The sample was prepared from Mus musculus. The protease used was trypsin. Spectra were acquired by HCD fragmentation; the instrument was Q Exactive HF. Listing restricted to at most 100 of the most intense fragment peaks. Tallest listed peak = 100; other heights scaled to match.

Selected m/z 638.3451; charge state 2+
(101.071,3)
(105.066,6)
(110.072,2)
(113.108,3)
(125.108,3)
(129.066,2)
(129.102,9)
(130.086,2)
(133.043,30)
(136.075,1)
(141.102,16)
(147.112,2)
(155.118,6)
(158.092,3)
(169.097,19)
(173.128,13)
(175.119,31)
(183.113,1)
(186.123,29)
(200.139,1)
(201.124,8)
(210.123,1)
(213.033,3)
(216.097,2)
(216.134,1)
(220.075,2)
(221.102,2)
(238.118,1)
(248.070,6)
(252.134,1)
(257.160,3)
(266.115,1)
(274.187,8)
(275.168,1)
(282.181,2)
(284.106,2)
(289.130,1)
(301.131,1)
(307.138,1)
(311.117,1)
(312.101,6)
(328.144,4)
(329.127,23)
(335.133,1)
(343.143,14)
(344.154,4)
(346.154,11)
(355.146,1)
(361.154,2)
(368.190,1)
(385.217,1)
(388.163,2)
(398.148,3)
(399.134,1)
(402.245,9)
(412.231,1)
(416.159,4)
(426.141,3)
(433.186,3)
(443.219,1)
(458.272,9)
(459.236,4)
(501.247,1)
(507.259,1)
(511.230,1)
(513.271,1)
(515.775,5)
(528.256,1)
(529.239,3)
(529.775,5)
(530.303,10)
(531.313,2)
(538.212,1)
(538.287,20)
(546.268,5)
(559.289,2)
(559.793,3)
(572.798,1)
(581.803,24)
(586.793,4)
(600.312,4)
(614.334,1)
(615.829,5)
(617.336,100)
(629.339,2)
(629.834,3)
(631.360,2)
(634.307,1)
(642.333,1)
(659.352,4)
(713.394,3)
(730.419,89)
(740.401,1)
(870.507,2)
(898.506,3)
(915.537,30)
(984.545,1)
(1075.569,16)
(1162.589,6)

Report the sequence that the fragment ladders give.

Neutral mass 1274.676 Da (precursor m/z 638.3451, 2+).

y ions, from the C-terminus, starting at water plus a proton (19.018):
y1 175.119: +156.101 = R
y2 274.187: +99.068 = V
y3 402.245: +128.058 = Q
y4 530.303: +128.058 = Q
y5 617.336: +87.033 = S
y6 730.419: +113.083 = L/I
y7 915.537: +185.118 = K(+57.02)
y8 1075.569: +160.032 = C(+57.02)
y9 1162.589: +87.020 = S
Last y ion to whole peptide (MH+): 113.09 = L/I

From a start of one proton (1.007), the b ions read from the N-terminal end:
b2 201.124: +200.117 = possibly L/I + S, or T + V
b3 361.154: +160.030 = C(+57.02)
b4 546.268: +185.114 = K(+57.02)
b5 659.352: +113.084 = L/I

Peptide: LSC[Carbamidomethyl]K[Carbamidomethyl]ISQQVR | calculated mass: 1274.677 Da. Note that the steps do not separate L from I.

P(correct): 90%
Fragment assignments: y5 = 617.336; y6 = 730.419; y1 = 175.119; y7 = 915.537; C(cam) immonium = 133.043; y9^2+ = 581.803; y8^2+ = 538.287; y8 = 1075.569; b3-H2O = 343.143; a2 = 173.128; C[Carbamidomethyl]K[Carbamidomethyl] internal = 346.154; y4 = 530.303; y3 = 402.245; y7^2+ = 458.272; b2 = 201.124; y2 = 274.187; y9 = 1162.589; SC[Carbamidomethyl] internal = 248.070; b4 = 546.268; y8-NH3^2+ = 529.775; SQQ internal = 344.154; b5 = 659.352; y5-NH3 = 600.312; C[Carbamidomethyl]K[Carbamidomethyl]I internal = 459.236; y6-NH3 = 713.394; prec-NH3^2+ = 629.834; SC[Carbamidomethyl]K[Carbamidomethyl] internal = 433.186; b4-NH3 = 529.239; Q immonium = 101.071; y2-NH3 = 257.160; y1-NH3 = 158.092; y7-NH3 = 898.506; a5 = 631.360; SC[Carbamidomethyl]-CO internal = 220.075; prec-H2O^2+ = 629.339; SQ internal = 216.097; b3 = 361.154; b5-NH3 = 642.333; y3-NH3 = 385.217; b2-H2O = 183.113; y9-H2O^2+ = 572.798; b4-H2O = 528.256